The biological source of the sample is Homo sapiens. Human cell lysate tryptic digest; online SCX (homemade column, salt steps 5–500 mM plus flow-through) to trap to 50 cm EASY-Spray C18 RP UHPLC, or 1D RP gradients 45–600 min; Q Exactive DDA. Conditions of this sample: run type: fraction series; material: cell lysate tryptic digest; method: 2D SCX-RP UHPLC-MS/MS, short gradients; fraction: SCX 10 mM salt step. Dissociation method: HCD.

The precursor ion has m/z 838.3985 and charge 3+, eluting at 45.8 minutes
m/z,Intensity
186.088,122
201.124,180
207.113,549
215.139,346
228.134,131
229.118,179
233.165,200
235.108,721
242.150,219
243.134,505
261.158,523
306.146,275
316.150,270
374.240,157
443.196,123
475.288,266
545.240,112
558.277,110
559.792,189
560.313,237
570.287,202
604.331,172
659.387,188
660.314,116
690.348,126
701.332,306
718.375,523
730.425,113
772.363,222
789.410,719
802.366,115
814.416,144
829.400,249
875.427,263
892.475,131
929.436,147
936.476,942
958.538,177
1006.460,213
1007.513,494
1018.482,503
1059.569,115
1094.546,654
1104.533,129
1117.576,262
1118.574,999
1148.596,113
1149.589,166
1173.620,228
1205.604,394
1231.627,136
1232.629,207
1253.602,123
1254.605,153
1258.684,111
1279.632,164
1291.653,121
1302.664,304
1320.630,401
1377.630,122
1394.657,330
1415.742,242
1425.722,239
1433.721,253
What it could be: {"AYAPSSLGGAMIDGQSAFANETLNK": "fairly high"}
Modifications: none; Theoretical neutral mass: 2512.1904 Da; Precursor mass error: -6.7 ppm; Intensity explained: 48%; Cleavages seen: 16 of 24; Protein: YTH domain-containing family protein 2 (YTHDF2, Q9Y5A9); Location: 154-178; Protein's organism: Homo sapiens; Residues the ladder does not order: A1-Y2, P4-L7, G8-A10, G14-Q15, N24-K25
Ions assigned:
mz,ion
186.088,int(GQ)
201.124,int(SL)
207.113,a2
215.139,int(TL)
228.134,int(LN)
229.118,int(ID)
235.108,b2
261.158,y2
306.146,b3
374.240,y3
475.288,y4
604.331,y5
690.348,b7
718.375,y6
789.410,y7
875.427,b10
936.476,y8
1006.460,b11
1007.513,y9
1094.546,y10
1104.533,y22²⁺
1279.632,y12
1377.630,y13-NH3
1394.657,y13